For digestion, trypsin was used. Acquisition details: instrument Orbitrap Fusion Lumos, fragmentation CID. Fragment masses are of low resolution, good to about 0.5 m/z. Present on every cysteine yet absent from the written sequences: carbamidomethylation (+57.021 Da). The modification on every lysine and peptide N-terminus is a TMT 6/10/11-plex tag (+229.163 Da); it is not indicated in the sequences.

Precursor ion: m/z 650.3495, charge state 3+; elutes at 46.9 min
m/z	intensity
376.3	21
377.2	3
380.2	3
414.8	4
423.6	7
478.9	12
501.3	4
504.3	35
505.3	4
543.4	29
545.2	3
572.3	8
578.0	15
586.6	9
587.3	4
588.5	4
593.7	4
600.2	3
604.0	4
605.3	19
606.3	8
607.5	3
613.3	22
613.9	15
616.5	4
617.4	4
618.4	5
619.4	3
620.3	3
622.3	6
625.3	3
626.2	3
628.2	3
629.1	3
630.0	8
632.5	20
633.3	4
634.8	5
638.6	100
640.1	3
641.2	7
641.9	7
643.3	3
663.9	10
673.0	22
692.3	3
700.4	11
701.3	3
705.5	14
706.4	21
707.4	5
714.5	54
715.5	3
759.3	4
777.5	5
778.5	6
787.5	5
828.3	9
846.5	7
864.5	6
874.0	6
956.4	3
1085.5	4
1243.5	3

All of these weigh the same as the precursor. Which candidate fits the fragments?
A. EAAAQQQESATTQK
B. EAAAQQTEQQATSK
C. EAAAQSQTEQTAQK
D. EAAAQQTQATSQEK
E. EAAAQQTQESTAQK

(A)
Totals of matched b and y ions: 14 for A, 6 for B, 7 for C, 8 for D and 7 for E.

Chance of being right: 0.99
Ion assignments:
376.3 y1
377.2 y1+i
478.9 b7²⁺
501.3 b3
504.3 y2
505.3 y2+i
543.4 b8²⁺
572.3 b4
578.0 b9-H2O²⁺
586.6 b9²⁺
605.3 y3
606.3 y3+i
613.3 b10-H2O²⁺
622.3 b10²⁺
625.3 y9²⁺
663.9 b11-H2O²⁺
673.0 b11²⁺
700.4 b5
701.3 b5+i
706.4 y4
707.4 y4+i
714.5 b12-H2O²⁺
777.5 y5
828.3 b6
846.5 y6-H2O
864.5 y6
956.4 b7
1085.5 b8
1243.5 b10